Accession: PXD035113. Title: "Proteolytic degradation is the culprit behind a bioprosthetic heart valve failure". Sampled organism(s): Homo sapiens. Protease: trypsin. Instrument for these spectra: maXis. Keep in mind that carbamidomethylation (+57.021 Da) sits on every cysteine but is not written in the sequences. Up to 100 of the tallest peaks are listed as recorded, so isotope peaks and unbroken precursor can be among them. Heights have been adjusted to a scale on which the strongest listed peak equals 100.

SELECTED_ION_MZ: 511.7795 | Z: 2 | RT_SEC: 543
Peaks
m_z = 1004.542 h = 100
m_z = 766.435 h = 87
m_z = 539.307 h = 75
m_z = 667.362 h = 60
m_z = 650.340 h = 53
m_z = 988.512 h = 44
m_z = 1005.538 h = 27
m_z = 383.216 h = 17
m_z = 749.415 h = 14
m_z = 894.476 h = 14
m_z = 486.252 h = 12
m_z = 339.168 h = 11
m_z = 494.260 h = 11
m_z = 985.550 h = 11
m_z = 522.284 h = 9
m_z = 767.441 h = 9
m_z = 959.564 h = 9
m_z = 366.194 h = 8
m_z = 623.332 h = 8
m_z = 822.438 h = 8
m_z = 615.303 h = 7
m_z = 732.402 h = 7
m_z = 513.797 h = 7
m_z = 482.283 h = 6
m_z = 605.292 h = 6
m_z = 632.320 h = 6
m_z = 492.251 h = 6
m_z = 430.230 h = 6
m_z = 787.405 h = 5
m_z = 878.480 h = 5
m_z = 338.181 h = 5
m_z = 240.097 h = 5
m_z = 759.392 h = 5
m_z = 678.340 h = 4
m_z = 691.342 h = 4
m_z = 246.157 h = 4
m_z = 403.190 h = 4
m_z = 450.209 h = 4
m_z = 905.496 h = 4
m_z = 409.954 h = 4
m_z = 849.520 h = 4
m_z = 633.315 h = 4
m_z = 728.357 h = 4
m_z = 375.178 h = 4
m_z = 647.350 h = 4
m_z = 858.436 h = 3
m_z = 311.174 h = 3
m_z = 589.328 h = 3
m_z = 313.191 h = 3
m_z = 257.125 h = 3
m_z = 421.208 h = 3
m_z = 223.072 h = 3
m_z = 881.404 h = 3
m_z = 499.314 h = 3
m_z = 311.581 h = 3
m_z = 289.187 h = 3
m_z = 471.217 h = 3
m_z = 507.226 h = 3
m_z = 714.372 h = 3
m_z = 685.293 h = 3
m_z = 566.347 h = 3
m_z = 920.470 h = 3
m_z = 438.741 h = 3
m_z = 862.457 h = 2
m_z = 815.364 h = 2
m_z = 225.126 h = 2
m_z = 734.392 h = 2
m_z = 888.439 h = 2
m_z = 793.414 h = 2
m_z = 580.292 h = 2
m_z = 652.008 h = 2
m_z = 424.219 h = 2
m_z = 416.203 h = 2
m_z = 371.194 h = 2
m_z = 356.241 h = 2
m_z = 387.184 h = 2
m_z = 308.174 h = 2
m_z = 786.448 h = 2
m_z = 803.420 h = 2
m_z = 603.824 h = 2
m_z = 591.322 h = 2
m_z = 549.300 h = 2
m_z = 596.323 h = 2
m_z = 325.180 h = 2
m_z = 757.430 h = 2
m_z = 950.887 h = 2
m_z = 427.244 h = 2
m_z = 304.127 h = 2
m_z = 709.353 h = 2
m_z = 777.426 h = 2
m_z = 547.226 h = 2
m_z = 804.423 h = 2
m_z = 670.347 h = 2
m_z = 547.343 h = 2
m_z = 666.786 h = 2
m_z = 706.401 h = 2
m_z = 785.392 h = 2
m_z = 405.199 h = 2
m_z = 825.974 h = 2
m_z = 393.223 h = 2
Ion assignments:
246.16 → y2
383.22 → y3
482.28 → y4
539.31 → y5
667.36 → y6
766.44 → y7
257.13 → b2
366.19 → y3-17
522.28 → y5-17
650.34 → y6-17
749.42 → y7-17
240.10 → b2-17
338.18 → b3-18
339.17 → b3-17
759.39 → b7-18
308.17 → VHA internal
767.44 → y7 M+1
Rank 1: QQVQGVHAR [firm, 99%]
Formula: C42H71N17O13
Monoisotopic mass: 1021.5417 Da
Matched intensity: 45%
Cleavages seen: 6 of 8
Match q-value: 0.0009
Protein: Secreted phosphoprotein 24 (SPP2, Q13103)
Protein positions: 125-133
Species: Homo sapiens
Neutral mass: 1021.544 Da
Specificity: one end was not made by the enzyme
Order taken from the database: A8-R9